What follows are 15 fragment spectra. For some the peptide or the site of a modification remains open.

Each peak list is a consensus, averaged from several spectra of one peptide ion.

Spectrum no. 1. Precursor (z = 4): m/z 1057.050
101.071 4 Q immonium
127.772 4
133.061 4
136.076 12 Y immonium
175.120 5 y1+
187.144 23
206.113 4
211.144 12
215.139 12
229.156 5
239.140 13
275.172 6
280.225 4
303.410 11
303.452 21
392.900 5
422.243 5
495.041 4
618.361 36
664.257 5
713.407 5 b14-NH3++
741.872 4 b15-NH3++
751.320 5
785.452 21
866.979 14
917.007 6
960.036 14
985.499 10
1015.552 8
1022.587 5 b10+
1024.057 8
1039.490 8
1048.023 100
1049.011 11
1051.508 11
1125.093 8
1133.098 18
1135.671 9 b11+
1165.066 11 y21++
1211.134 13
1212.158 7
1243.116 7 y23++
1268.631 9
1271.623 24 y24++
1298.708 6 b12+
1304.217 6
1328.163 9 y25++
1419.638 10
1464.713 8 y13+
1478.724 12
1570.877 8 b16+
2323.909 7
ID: VEIVRGPSALLYGSGALGGVISYDTVDAKDLLQEGQSSGFR
How sure: low
Other contenders: none

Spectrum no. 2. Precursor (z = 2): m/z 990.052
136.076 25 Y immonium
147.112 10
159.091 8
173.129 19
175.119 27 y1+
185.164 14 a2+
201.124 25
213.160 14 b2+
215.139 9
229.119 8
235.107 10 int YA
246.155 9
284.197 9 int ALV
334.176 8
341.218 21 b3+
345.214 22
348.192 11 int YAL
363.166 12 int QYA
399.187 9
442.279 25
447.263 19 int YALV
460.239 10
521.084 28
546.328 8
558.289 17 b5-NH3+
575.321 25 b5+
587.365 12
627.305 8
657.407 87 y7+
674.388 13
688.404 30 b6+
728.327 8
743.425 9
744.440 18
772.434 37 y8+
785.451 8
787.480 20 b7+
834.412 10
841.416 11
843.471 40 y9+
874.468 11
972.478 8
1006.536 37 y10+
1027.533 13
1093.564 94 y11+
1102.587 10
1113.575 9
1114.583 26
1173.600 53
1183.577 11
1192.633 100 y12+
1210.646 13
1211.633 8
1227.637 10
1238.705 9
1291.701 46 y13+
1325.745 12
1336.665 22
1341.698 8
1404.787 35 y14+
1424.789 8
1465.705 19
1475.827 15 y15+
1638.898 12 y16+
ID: VLQYALVVSYAN[+0.9840]GAGALLR
How sure: high
Other contenders: none
Modified residues: deamidation on N12; Protein match: Endo-type membrane-bound lytic murein transglycosylase A (emtA, P0C960); Protein positions: 137-155; Order taken from the database: V1-L2, G13-L18

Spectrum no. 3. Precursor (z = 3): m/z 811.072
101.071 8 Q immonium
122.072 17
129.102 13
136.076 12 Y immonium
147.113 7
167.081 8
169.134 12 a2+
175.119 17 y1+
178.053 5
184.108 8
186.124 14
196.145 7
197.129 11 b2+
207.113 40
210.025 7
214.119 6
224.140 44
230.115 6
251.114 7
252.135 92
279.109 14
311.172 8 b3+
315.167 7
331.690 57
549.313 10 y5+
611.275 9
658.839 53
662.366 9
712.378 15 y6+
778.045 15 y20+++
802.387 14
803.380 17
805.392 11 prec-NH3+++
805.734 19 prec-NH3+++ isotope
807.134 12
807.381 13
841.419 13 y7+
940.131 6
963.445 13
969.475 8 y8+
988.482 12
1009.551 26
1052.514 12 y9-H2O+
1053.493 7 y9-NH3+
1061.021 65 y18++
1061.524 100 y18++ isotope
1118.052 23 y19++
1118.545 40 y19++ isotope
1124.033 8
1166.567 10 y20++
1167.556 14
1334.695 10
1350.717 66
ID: VPNPNLRPETNETQEYGFGLR
How sure: fairly high
Other contenders: none
Modified residues: none; Order taken from the database: P4-T13, G17-L20

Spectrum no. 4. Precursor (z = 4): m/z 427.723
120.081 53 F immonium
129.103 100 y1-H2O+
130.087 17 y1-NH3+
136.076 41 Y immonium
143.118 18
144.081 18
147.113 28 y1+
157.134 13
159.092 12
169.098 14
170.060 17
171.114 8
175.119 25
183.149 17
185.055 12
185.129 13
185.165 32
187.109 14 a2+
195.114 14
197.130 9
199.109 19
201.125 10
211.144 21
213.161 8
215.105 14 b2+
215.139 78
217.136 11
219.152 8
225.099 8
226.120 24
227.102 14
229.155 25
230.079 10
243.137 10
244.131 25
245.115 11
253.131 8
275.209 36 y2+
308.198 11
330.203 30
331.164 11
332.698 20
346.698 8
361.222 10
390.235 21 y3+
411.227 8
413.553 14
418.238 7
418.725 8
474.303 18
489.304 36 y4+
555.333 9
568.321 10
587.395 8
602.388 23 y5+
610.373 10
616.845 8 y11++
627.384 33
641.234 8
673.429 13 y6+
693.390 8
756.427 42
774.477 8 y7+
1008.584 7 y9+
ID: VDNFSHAYTALVDKK
How sure: high
Other contenders: none
Modified residues: none; Order taken from the database: V1-D2, N3-F4, S5-H6, A7-Y8

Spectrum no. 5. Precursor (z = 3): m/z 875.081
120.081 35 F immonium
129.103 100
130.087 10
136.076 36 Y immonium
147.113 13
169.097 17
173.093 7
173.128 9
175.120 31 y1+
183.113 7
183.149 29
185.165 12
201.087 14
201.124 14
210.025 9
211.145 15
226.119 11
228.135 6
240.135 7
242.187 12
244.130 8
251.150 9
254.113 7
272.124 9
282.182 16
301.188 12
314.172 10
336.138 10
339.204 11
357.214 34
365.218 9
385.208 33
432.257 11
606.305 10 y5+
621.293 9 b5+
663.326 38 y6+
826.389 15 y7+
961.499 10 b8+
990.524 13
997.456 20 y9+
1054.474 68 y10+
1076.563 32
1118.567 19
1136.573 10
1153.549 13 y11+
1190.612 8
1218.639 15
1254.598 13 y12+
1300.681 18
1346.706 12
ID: VDDKYIQVC[+57.0215]TFTVGGNYGGTC[+57.0215]LR
How sure: fairly high
Other contenders: none
Modified residues: carbamidomethylation on C9 and carbamidomethylation on C21; Order taken from the database: V1-Y5, I6-V8, C9-F11, G15-N16, G19-L22

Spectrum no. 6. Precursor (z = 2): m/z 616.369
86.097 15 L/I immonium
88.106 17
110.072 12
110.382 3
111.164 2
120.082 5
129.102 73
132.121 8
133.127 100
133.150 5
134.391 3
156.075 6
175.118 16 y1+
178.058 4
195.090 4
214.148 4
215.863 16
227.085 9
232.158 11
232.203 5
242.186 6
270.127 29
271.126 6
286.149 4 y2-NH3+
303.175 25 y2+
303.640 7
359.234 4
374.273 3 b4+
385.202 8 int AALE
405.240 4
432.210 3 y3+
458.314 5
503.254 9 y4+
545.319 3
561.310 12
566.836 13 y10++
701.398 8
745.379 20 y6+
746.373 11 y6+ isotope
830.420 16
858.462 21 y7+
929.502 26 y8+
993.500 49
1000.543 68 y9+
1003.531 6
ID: VK[+4.0251]AALELAEQR
How sure: high
Other contenders: none
Modified residues: a SILAC label on K2; Protein match: Small ribosomal subunit protein uS4 (rpsD, P0A7V8); Protein positions: 155-165; Order taken from the database: E6-L7

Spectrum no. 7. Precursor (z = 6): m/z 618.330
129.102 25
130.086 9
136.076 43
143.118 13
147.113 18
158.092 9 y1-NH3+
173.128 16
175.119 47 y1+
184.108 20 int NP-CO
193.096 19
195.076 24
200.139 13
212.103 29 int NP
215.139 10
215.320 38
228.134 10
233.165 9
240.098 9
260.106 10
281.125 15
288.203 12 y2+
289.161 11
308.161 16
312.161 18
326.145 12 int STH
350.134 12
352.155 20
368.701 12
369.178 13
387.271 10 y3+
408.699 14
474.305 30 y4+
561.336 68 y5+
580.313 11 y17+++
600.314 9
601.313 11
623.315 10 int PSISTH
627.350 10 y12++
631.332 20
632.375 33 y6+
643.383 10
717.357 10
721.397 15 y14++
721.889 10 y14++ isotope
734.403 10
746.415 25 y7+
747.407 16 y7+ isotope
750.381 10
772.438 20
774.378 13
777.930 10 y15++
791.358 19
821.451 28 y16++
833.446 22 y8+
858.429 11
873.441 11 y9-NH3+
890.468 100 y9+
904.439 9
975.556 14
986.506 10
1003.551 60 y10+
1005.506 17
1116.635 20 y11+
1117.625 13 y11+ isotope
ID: VN[+0.9840]ELAEELGADVVVIGSRNPSISTHLLGSNASSVIR
How sure: low
Other contenders: VNELAEELGADVVVIGSRN[+0.9840]PSISTHLLGSNASSVIR [very low]
Protein match: Universal stress protein UP12 (uspG, P39177); Protein positions: 97-132

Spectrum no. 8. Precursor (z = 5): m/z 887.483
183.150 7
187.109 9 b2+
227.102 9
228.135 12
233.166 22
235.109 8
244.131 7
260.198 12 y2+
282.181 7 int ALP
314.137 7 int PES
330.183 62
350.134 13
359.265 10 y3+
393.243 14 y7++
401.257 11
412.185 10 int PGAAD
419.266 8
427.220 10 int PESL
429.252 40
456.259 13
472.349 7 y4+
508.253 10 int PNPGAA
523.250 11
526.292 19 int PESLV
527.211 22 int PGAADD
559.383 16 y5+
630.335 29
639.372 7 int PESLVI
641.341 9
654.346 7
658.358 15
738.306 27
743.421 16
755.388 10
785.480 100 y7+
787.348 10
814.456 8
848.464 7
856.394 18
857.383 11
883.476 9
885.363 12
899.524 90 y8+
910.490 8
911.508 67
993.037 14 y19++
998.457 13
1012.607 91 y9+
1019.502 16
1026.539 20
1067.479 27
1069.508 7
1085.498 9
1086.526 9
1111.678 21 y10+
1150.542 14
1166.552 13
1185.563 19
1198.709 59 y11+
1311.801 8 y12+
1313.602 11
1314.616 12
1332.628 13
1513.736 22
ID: VSAAHALPVEIRLYDRLFSVPNPGAADDFLSVINPESLVIK
How sure: fairly high
Other contenders: none
Modified residues: none; Protein match: Glutamine--tRNA ligase (glnS, P00962); Protein positions: 460-500; Order taken from the database: V1-S2, A3-N22, P23-F29, P35-E36, I40-K41

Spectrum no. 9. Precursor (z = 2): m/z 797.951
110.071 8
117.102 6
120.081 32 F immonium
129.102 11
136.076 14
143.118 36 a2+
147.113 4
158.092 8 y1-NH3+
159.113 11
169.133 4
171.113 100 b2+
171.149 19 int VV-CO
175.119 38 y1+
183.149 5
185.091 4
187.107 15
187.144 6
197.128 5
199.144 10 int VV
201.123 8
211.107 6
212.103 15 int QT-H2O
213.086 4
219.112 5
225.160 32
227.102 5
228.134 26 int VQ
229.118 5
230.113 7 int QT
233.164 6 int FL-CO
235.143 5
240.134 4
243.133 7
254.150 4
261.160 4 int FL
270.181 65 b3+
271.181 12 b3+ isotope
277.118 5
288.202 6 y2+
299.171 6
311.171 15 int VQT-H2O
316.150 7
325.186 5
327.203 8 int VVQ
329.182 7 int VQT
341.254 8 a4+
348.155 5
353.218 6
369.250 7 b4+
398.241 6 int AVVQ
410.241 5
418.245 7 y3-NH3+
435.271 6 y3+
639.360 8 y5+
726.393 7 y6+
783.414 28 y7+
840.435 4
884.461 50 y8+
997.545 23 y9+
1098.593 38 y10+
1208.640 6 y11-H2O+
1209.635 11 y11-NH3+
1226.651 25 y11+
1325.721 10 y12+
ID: VAVVQTITGSGFFLR
How sure: high
Other contenders: none
Modified residues: none; Order taken from the database: V1-A2, G11-F12

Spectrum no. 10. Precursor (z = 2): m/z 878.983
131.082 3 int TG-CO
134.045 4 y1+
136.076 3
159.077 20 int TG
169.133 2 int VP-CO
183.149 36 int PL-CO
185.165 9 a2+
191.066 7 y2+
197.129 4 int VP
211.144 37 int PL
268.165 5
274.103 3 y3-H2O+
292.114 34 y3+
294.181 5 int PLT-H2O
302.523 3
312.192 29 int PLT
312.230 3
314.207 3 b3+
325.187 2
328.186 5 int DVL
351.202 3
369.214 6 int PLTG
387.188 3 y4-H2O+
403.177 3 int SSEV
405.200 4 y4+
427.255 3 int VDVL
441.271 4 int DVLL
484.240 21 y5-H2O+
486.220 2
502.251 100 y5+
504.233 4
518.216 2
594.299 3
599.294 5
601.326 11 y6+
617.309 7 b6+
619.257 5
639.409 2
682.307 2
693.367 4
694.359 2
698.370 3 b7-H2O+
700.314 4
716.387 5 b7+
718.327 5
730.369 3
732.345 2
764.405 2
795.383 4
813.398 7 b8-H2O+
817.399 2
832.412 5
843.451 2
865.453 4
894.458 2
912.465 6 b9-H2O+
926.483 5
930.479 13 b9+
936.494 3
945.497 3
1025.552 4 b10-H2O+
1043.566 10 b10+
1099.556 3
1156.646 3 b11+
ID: VITSSEVDVLLVPLTGD
How sure: high
Other contenders: none
Modified residues: none; Order taken from the database: V1-T3, S4-E6, D8-V9

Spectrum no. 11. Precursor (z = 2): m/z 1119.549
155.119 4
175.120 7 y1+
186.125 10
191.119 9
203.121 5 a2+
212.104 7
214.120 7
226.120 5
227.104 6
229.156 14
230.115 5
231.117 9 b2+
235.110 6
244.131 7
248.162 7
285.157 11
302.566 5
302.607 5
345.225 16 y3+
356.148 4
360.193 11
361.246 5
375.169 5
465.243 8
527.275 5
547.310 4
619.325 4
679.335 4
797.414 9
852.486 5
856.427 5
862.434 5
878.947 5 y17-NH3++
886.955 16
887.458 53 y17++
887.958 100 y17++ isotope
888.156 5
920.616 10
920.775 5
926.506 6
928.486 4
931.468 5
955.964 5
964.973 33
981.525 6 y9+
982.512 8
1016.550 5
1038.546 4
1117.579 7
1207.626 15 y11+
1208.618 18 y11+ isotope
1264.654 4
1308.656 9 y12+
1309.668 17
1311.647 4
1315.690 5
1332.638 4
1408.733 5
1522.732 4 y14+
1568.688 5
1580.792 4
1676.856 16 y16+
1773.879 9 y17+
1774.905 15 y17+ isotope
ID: VMFSPPGN[+0.9840]VTPEGFFGIDGLR
How sure: fairly high
Other contenders: none
Modified residues: deamidation on N8; Protein match: Transcriptional repressor PifC (pifC, P10030); Protein positions: 304-324; Order taken from the database: V1-M2, F3-S4, P6-G7, N8-V9, P11-E12, G13-D18, G19-L20

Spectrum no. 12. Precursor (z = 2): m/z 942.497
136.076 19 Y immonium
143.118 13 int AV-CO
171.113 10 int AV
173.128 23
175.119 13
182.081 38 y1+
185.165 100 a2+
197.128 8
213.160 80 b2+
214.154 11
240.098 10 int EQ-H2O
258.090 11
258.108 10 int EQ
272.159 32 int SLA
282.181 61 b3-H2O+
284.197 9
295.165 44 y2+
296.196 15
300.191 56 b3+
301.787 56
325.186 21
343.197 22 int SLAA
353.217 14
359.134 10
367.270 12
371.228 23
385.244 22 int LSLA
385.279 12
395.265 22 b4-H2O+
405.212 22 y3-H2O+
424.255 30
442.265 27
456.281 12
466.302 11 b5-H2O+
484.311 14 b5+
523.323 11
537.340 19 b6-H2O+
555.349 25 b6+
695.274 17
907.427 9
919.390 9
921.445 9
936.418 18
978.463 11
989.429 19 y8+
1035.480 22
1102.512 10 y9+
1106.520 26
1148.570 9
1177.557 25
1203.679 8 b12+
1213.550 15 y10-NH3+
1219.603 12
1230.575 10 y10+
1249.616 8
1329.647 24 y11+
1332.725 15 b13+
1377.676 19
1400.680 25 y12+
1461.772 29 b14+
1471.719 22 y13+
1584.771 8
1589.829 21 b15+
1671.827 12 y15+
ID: VLSLAAVQLHGNEEQLY
How sure: high
Other contenders: none
Modified residues: none; Protein match: Tryptophan biosynthesis protein TrpCF (trpC, P00909); Protein positions: 326-342; Order taken from the database: V1-L2, H10-N12

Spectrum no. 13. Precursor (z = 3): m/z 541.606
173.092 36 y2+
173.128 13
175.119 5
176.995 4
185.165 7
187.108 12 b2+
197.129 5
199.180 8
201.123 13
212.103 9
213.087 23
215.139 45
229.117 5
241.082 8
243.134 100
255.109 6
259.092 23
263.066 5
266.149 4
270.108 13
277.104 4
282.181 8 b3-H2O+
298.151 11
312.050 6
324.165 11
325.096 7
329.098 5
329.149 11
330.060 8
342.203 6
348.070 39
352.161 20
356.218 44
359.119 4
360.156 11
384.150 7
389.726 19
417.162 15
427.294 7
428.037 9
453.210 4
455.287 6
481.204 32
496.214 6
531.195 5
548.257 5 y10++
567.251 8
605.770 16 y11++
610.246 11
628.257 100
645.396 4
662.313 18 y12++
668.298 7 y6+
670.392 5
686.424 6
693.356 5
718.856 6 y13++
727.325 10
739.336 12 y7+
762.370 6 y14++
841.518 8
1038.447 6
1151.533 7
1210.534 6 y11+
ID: VSILDENIAHDDKPG
How sure: fairly high
Other contenders: none
Modified residues: none; Protein match: Threonine--tRNA ligase (thrS, P0A8M3); Protein positions: 157-171; Order taken from the database: E6-I8, H10-K13, P14-G15

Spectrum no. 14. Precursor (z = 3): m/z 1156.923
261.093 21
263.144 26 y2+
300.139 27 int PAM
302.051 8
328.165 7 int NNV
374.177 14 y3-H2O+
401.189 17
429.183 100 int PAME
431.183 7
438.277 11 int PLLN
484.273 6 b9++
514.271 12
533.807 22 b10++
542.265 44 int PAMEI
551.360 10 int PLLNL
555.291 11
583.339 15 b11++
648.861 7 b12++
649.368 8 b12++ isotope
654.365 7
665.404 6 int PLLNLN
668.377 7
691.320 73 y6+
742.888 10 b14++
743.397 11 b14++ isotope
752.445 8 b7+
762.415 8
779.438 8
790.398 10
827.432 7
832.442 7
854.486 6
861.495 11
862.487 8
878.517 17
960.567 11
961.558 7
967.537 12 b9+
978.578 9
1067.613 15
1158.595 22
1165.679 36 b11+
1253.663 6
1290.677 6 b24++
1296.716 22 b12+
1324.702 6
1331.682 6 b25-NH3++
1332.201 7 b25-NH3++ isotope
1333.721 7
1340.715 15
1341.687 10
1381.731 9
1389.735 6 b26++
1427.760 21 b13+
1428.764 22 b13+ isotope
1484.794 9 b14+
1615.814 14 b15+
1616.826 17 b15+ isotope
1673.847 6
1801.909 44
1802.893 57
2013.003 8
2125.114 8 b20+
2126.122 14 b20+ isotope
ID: VTGQRPITNVVMMGMGEPLLNLNNVVPAMEIM
How sure: fairly high
Other contenders: none
Modified residues: none; Protein match: Dual-specificity RNA methyltransferase RlmN (rlmN, P36979); Protein positions: 164-195; Order taken from the database: V1-I7, T8-N9, G16-L20, N21-N24, P27-E30, I31-M32

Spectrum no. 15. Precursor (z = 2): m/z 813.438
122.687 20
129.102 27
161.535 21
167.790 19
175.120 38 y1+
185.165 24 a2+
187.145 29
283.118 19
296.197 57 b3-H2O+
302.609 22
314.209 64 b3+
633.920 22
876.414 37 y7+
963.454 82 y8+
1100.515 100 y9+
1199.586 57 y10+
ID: VLTIVHSDC[+57.0215]ALLER
How sure: fairly high
Other contenders: none
Modified residues: carbamidomethylation on C9; Protein match: DNA mismatch repair protein MutL (mutL, P23367); Protein positions: 438-451; Order taken from the database: V1-T3, D8-E13

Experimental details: The sample was sourced from Escherichia coli. The data were collected using HCD fragmentation.